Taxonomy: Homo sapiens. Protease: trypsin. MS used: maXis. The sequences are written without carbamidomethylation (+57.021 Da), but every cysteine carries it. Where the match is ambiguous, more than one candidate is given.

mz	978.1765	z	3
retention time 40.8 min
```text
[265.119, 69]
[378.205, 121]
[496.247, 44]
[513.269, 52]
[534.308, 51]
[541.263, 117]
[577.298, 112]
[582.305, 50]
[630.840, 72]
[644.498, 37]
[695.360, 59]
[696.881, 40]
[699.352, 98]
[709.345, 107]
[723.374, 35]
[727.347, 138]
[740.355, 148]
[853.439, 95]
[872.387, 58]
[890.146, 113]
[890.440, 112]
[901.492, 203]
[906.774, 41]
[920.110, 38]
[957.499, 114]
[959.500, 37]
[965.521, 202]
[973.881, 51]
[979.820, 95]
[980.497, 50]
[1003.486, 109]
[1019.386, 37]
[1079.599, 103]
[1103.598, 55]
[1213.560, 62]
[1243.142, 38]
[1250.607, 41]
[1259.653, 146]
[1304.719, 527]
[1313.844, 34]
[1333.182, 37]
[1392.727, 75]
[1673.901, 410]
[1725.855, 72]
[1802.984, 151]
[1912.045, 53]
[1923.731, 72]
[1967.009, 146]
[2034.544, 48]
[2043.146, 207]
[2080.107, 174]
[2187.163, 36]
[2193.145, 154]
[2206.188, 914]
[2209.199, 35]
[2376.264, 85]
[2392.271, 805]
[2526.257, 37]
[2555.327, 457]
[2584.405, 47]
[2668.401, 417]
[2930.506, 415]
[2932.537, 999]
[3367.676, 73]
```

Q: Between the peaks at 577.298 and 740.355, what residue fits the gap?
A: With a residue mass of 163.063, tyrosine (Y) matches the gap of 163.057.

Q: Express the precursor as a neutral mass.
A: Mass (neutral) 2931.508 Da, computed as (m/z − 1.00728) × 3.

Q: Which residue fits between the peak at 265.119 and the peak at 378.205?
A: The spacing of 113.086 matches leucine or isoleucine (L/I), whose residue mass is 113.084.

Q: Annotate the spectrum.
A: 265.119 b2+, 378.205 b3+, 513.269 a4+, 541.263 b4+, 577.298 y5+, 699.352 a5+, 709.345 b5-H2O+, 727.347 b5+, 740.355 y6+, 853.439 y7+, 872.387 b6-H2O+, 890.146 y22+++, 901.492 y16++, 965.521 y17++, 1003.486 b7+, 1079.599 y9+, 1103.598 y19++, 1243.142 b20++, 1259.653 b9+, 1304.719 y11+, 1673.901 y15+, 1725.855 b14+, 1912.045 y17-H2O+, 1967.009 b16+, 2043.146 y18+, 2080.107 b17+, 2193.145 b18+, 2206.188 y19+, 2392.271 y20+, 2555.327 y21+, 2668.401 y22+, 2932.537 precursor+

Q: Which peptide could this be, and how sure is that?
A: TYLYWYLQKPGQSPQLLIYEVSSR, probability 99%